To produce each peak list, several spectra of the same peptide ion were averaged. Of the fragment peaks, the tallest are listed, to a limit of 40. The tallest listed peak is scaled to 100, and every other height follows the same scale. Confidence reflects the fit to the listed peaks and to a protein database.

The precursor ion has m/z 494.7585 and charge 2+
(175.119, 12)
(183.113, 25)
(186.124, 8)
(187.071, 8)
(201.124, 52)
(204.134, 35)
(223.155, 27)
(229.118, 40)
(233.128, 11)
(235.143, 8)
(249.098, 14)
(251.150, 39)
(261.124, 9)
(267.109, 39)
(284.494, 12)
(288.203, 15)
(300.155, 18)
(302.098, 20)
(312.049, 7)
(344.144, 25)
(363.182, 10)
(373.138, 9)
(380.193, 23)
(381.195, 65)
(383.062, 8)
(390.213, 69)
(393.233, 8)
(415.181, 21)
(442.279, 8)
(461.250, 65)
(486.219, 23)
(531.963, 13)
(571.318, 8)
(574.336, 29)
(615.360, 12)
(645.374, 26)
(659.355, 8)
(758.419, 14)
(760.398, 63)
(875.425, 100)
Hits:
* IDDAIAWGK (near certain, 99%)
Modifications: none | Molecular formula: C45H69N11O14 | Calculated monoisotopic mass: 987.5025 Da | Cleavages seen: 7 of 8
Peak identities: y8+ at 875.425 | y3+ at 390.213 | y4+ at 461.250 | y7+ at 760.398 | a2+ at 201.124 | b2+ at 229.118 | y2+ at 204.134 | y5+ at 574.336 | y6+ at 645.374 | b3+ at 344.144 | b4+ at 415.181 | int. DDA at 302.098 | int. DAI at 300.155 | y2-H2O+ at 186.124 | int. DA at 187.071

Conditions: Organism: Escherichia coli. Ion dissociation was performed by HCD.